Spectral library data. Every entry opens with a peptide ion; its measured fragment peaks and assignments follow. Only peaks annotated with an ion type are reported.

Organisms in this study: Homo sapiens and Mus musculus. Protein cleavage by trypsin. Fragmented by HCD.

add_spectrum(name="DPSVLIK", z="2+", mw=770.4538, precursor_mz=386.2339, mass=[129.1021, 130.0859, 147.1126, 185.0918, 195.0769, 213.0875, 260.1965, 266.1488, 282.1077, 284.1596, 300.1202, 300.1916, 328.7203, 373.2819, 381.1763, 397.2444, 472.3485, 541.3705, 559.3815], rel_int=[49, 43, 100, 66, 16, 17, 38, 7, 11, 10, 7, 30, 63, 18, 8, 11, 11, 9, 51], annotation=["y1-H2O", "y1-NH3", "y1", "a2", "b2-H2O", "b2", "y2", "internal PSV-H2O", "b3-H2O", "internal PSV", "b3", "internal SVL", "y6++", "y3", "b4-H2O", "internal PSVL", "y4", "y5-H2O", "y5"])
Conf.: 99%

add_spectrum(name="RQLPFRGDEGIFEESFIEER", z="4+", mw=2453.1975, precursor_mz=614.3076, mass=[120.0806, 175.1187, 304.1624, 433.2046, 546.2865, 578.8013, 635.3388, 693.3589, 708.8735, 709.3790, 773.3938, 780.3818, 837.9160, 872.4341, 872.9130, 881.4304, 909.4312], rel_int=[100, 12, 12, 17, 18, 26, 32, 15, 18, 23, 19, 20, 9, 12, 7, 12, 17], annotation=["imm(F)", "y1", "y2", "y3", "y4", "b10++", "b11++", "y5", "b12++", "b12++ isotope", "b13++", "y6", "b14++", "b15-H2O++", "b15-NH3++", "b15++", "y7"])
Conf.: 99%

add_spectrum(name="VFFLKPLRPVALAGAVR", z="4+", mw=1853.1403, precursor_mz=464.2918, mass=[120.0806, 129.0664, 129.1135, 143.1182, 158.0928, 171.1131, 175.1187, 197.1284, 219.1488, 242.1859, 247.1433, 257.1609, 267.1489, 274.1881, 295.1432, 345.2245, 394.2119, 402.2454, 473.2835, 536.6716, 585.6978, 586.0324, 599.3788, 610.3851, 634.4008, 634.8983, 674.4324, 691.4420, 691.9409, 730.9757, 804.5164, 853.5221], rel_int=[100, 5, 3, 6, 4, 4, 20, 4, 32, 8, 23, 4, 13, 9, 11, 7, 13, 51, 36, 8, 8, 13, 6, 84, 13, 20, 31, 5, 7, 20, 5, 6], annotation=["imm(F)", "internal AG", "imm(R)", "internal VA-CO", "y1-NH3", "internal VA", "y1", "internal PV", "a2", "internal LK", "b2", "y2-NH3", "internal FF-CO", "y2", "internal FF", "y3", "b3", "y4", "y5", "y15+++", "y16+++", "y16+++ isotope", "b10++", "y12++", "internal PLRPVA", "b11++", "y13++", "b12++", "b12++ isotope", "y14++", "y15++", "y9"])
Conf.: 99%